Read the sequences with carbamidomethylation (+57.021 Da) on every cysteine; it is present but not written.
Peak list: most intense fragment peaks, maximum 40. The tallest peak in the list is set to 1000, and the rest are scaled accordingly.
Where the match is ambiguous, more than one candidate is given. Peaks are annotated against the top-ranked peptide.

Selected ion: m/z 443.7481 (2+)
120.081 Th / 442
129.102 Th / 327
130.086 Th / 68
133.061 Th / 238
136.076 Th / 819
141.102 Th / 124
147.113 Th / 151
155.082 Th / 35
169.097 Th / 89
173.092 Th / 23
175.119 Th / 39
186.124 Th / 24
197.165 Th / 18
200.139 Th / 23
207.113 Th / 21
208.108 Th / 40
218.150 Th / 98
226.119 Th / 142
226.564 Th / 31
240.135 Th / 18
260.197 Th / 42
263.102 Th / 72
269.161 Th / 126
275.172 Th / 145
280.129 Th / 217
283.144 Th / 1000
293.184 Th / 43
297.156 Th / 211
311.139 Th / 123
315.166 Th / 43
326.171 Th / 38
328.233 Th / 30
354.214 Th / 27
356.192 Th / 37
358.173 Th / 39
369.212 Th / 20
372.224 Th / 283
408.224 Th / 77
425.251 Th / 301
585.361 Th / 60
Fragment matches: 147.11 is y1, 260.20 is y2, 585.36 is y5, 293.18 is y5++, 129.10 is y1-H2O, 130.09 is y1-NH3, 173.09 is a2
Suggested sequence: EATPEVIK [0.90]
Modified residues: none
Molecular formula: C39H67N9O14
Monoisotopic mass: 885.4807 Da
Precursor error: +1.0 ppm
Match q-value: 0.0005
From protein: Large ribosomal subunit protein bL9 (rplI, H9UDB2)
Position in protein: 38-45
Species: Fervidobacterium pennivorans
Order not shown by the fragments: E1-T3, P4-V6

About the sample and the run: Taxonomy: Fervidobacterium pennivorans DSM 9078. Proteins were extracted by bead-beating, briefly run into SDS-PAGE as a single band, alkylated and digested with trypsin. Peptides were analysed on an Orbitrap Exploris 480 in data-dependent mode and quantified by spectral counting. The protease here was trypsin. Run on Orbitrap Exploris 480.